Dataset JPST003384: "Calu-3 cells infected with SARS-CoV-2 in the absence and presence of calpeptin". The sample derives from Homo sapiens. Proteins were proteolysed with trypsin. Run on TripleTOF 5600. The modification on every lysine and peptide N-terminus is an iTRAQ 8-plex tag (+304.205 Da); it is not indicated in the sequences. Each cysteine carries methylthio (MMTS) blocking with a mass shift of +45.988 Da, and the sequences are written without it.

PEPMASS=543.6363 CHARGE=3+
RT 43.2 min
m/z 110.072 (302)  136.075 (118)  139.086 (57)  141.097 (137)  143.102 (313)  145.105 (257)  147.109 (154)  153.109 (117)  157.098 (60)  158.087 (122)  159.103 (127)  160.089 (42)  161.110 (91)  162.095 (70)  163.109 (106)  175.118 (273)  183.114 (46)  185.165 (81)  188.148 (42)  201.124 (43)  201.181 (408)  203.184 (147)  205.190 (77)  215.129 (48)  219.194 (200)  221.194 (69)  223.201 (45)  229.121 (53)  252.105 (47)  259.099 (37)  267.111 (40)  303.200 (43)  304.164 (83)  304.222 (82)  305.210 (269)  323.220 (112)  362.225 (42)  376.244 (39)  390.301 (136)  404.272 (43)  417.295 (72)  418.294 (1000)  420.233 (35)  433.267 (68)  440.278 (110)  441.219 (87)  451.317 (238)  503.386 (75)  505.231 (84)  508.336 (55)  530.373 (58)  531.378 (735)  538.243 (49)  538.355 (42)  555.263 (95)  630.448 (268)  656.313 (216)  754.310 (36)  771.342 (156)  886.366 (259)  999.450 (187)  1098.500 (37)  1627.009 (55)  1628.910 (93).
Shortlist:
#1 ILVLDDTNHER, 99%
Monoisotopic mass: 1627.8836 Da
Precursor mass error: +2.1 ppm
Bond coverage: 10 of 10
Organism: Homo sapiens
Residues whose order the peaks leave open: none
Fragment assignments:
ion	m/z
b1	418.294
b2	531.378
immonium H	110.072
y1	175.118
intact tag	305.210
b3	630.448
y7	886.366
y5	656.313
y8	999.450
y6	771.342
a1	390.301
y4	555.263
y3	441.219
y2	304.164
a2	503.386
y4-17	538.243
int. HE	267.111
y9	1098.500
y6-17	754.310